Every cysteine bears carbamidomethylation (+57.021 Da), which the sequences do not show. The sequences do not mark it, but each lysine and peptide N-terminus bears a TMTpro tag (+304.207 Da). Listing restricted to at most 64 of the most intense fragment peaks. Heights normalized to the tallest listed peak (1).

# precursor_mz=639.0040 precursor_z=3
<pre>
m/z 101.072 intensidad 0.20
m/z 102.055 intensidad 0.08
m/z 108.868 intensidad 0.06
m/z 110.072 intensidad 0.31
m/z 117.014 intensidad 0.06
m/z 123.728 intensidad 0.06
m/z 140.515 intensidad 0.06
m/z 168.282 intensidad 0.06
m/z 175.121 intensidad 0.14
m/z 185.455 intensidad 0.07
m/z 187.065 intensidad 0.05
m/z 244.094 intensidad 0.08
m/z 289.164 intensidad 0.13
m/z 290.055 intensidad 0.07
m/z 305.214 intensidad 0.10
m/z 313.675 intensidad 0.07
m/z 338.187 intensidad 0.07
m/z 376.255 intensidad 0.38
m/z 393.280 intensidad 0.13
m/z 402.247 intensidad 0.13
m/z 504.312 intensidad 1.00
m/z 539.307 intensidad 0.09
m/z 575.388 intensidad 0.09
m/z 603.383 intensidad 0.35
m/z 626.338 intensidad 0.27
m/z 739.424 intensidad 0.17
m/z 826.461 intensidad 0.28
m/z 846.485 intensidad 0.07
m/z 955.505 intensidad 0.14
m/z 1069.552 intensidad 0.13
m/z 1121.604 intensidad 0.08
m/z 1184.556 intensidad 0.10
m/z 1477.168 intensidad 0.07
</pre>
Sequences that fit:
1. AQVQDNESLSHLNR: near certain
Mods: only the fixed ones; Formula: C73[13C]7H132N24[15N]2O28; Theoretical neutral mass: 1913.9880 Da; Precursor mass error: +1.1 ppm; Explained intensity: 83%; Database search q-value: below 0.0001; Order not fixed by the main ion series: none
Ion assignments:
101.072	imm(Q)
102.055	imm(E)
110.072	imm(H)
175.121	y1
244.094	internal-QD
289.164	y2
313.675	y5++
338.187	internal-LSH
376.255	b1
402.247	y3
504.312	b2
539.307	y4
575.388	a3
603.383	b3
626.338	y5
739.424	y6
826.461	y7
846.485	b5
955.505	y8
1069.552	y9
1184.556	y10

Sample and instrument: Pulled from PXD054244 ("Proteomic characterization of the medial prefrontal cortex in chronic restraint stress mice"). Organism: Mus musculus. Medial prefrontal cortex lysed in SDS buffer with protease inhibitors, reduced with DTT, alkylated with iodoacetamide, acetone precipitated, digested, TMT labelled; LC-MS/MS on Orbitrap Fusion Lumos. Sample details: material: medial prefrontal cortex. The protease here was trypsin. Recorded on Orbitrap Fusion Lumos.